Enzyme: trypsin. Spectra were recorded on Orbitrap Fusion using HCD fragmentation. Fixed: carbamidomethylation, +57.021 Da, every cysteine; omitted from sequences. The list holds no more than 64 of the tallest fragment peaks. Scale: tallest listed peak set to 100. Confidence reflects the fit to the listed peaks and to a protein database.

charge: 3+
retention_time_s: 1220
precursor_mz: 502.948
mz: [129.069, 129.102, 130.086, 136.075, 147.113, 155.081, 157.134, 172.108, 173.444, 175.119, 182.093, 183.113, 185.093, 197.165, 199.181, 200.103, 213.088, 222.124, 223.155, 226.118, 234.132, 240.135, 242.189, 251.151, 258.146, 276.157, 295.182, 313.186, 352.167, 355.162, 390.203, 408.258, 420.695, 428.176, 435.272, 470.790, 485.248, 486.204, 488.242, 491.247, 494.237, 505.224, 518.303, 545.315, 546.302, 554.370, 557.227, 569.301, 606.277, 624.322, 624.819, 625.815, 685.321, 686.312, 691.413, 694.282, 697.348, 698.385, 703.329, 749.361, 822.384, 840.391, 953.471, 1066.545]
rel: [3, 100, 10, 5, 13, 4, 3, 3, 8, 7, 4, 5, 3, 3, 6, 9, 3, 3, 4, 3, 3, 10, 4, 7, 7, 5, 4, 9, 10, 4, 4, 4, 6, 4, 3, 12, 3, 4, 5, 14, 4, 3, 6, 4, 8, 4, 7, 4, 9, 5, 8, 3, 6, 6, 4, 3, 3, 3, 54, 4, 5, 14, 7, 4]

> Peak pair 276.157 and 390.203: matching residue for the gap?
The residue matching the gap of 114.046 is asparagine (N), residue mass 114.043.

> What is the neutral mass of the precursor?
With 1.00728 as the proton mass, (m/z − 1.00728) × 3 = 1505.822 Da.

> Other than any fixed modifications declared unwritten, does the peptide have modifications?
No, there is none to report.

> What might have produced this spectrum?
IKQAILHPDTNEK - confident

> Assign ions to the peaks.
147.113 -> y1; 276.157 -> y2; 390.203 -> y3; 491.247 -> y4; 606.277 -> y5; 703.329 -> y6; 352.167 -> y6²⁺; 840.391 -> y7; 420.695 -> y7²⁺; 953.471 -> y8; 1066.545 -> y9; 569.301 -> y10²⁺; 242.189 -> b2; 554.370 -> b5; 129.102 -> y1-H2O; 130.086 -> y1-NH3; 258.146 -> y2-H2O; 685.321 -> y6-H2O; 686.312 -> y6-NH3; 822.384 -> y7-H2O; 624.322 -> y11-H2O²⁺; 624.819 -> y11-NH3²⁺; 313.186 -> int. QAI; 435.272 -> int. AILH; 557.227 -> int. PDTNE

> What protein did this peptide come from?
Sideroflexin-5 (Sfxn5, Q925N0), residues 92 to 104.

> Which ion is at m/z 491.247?
At m/z 491.247 the ion is y4, which denotes the last 4 residues (TNEK), charge 1+.